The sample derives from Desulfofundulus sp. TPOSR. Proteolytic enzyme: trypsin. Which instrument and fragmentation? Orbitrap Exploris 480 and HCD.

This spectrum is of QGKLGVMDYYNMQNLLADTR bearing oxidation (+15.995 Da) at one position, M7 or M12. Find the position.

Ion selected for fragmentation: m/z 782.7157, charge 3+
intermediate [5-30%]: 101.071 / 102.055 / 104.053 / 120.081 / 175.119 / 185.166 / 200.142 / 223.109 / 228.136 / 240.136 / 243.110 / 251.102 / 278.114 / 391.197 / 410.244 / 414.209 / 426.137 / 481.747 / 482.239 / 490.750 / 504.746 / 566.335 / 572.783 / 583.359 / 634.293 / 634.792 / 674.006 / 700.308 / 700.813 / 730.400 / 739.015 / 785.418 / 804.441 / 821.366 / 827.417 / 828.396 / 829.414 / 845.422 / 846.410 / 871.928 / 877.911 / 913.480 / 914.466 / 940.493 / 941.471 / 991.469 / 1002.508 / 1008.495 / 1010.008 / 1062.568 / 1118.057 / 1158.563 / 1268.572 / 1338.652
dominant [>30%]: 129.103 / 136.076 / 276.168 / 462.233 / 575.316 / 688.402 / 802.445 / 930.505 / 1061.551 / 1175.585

The assignment to M7 agrees with y9 at 1061.551, y10 at 1175.585 and y11 at 1338.652, while the assignment to M12 does not. The residue carrying it is M7: QGKLGVM(+15.99)DYYNMQNLLADTR.

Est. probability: 99%
Matched peaks: 276.168 y2, 136.076 imm(Y), 802.445 y7, 575.316 y5, 930.505 y8, 462.233 y4, 1175.585 y10, 1061.551 y9, 688.402 y6, 104.053 imm(M), 913.480 y8-NH3, 391.197 y3, 101.071 a1, 828.396 b8-NH3, 175.119 y1, 991.469 b9-NH3, 223.109 y4-NH3^2+, 1338.652 y11, 1268.572 b11-NH3, 845.422 b8, 278.114 int YN, 785.418 y7-NH3, 1008.495 b9, 1158.563 y10-NH3, 504.746 b9^2+, 566.335 b6-NH3, 700.813 b12-NH3^2+ 13C, 700.308 b12-NH3^2+, 410.244 b4-NH3, 634.792 b11-NH3^2+, 200.142 int NL-CO, 414.209 b8-H2O^2+, 426.137 int M(+15.99)DY, 730.400 b7, 228.136 int NL, 821.366 b14-NH3^2+, 827.417 b8-H2O, 583.359 b6, 243.110 int QN, 634.293 b11-H2O^2+